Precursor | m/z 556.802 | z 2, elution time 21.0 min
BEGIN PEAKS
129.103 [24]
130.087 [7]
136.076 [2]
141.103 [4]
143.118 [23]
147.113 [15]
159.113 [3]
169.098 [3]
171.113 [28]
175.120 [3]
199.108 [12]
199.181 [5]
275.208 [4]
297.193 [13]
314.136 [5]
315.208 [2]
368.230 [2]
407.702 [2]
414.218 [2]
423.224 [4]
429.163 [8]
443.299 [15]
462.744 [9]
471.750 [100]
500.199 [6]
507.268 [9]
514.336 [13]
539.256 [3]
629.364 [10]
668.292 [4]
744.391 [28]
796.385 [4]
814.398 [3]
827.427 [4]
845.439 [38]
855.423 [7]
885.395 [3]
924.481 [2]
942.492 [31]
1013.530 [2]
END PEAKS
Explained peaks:
m/z 147.11: y1
m/z 275.21: y2
m/z 443.30: y4
m/z 514.34: y5
m/z 629.36: y6
m/z 744.39: y7
m/z 845.44: y8
m/z 423.22: y8++
m/z 942.49: y9
m/z 471.75: y9++
m/z 1013.53: y10
m/z 507.27: y10++
m/z 171.11: b2
m/z 129.10: y1-H2O
m/z 130.09: y1-NH3
m/z 827.43: y8-H2O
m/z 414.22: y8-H2O++
m/z 924.48: y9-H2O
m/z 462.74: y9-H2O++
m/z 143.12: a2
m/z 141.10: int(AP-CO)
m/z 169.10: int(AP)
m/z 199.11: int(PT)
m/z 297.19: int(PAK)
m/z 314.14: int(PTD)
m/z 368.23: int(APAK)
m/z 429.16: int(PTDD)
m/z 500.20: int(PTDDA)
Rank 1: VAPTDDAPAKK - 0.99
Modifications: none; Share of listed intensity explained: 91%; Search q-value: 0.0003; Observed mass: 1111.589 Da; Order taken from the database: P8-A9

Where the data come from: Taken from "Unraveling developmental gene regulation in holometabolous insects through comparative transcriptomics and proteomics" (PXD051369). Sample origin: Bombyx mori. Recorded for this sample: material: whole animal; time: pupa, day 3 post-pupation; stage: pupa. The peptides come from proteins digested with trypsin. The instrument was Orbitrap Exploris 480, and the fragmentation method was HCD.